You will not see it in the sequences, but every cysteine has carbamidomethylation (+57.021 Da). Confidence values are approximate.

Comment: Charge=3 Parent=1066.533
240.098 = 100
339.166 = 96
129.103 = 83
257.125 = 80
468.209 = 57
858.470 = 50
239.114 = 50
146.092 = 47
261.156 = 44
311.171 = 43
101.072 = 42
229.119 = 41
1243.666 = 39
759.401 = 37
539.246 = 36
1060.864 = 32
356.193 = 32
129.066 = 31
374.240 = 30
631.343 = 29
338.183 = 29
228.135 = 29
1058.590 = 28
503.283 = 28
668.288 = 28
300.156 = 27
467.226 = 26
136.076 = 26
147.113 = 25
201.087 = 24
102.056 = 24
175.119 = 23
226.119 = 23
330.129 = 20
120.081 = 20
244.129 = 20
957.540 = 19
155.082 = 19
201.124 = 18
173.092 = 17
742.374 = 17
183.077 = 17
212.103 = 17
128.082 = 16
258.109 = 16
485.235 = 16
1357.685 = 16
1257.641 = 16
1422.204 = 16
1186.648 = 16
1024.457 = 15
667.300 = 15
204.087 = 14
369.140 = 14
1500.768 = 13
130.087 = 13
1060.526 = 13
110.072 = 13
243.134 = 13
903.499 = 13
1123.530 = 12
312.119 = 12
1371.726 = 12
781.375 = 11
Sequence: QQVEAELEDVADKLEEQGGATVVQQELNK
Estimated probability: 99%
Formula: C134H221N37O53
Monoisotopic mass: 3196.5735 Da
Matched intensity: 83%
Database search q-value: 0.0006
Observed mass: 3196.577 Da
Ions assigned:
240.098 = 100 = b2-NH3
339.166 = 96 = b3-NH3
129.103 = 83 = y1-H2O
257.125 = 80 = b2
468.209 = 57 = b4-NH3
858.470 = 50 = y7
239.114 = 50 = b2-H2O
146.092 = 47 = n/a
261.156 = 44 = y2
311.171 = 43 = n/a
101.072 = 42 = a1
229.119 = 41 = VE internal
1243.666 = 39 = y12
759.401 = 37 = y6
539.246 = 36 = b5-NH3
1060.864 = 32 = prec-NH3^3
356.193 = 32 = b3
129.066 = 31 = GA internal
374.240 = 30 = y3
631.343 = 29 = y5
338.183 = 29 = b3-H2O
228.135 = 29 = QV internal
1058.590 = 28 = y9
503.283 = 28 = y4
668.288 = 28 = b6-NH3
300.156 = 27 = VEA internal
467.226 = 26 = b4-H2O
136.076 = 26 = n/a
147.113 = 25 = y1
201.087 = 24 = EA internal
102.056 = 24 = Imm-E
175.119 = 23 = n/a
226.119 = 23 = n/a
330.129 = 20 = EAE internal
120.081 = 20 = n/a
244.129 = 20 = y2-NH3
957.540 = 19 = y8
155.082 = 19 = AT-H2O internal
201.124 = 18 = TV internal
173.092 = 17 = AT internal
742.374 = 17 = y6-NH3
183.077 = 17 = EA-H2O internal
212.103 = 17 = n/a
128.082 = 16 = n/a
258.109 = 16 = EQ internal
485.235 = 16 = b4
1357.685 = 16 = n/a
1257.641 = 16 = n/a
1422.204 = 16 = n/a
1186.648 = 16 = y11
1024.457 = 15 = b9-H2O
667.300 = 15 = b6-H2O
204.087 = 14 = n/a
369.140 = 14 = n/a
1500.768 = 13 = y14
130.087 = 13 = y1-NH3
1060.526 = 13 = prec-H2O^3
110.072 = 13 = n/a
243.134 = 13 = EL internal
903.499 = 13 = n/a
1123.530 = 12 = b10-H2O
312.119 = 12 = EAE-H2O internal
1371.726 = 12 = y13
781.375 = 11 = b7-NH3

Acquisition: Sample organism: Macrostomum lignano. Sample conditions: strain: DV1. Protein digestion was performed with trypsin. Spectra were recorded on Q Exactive using HCD fragmentation.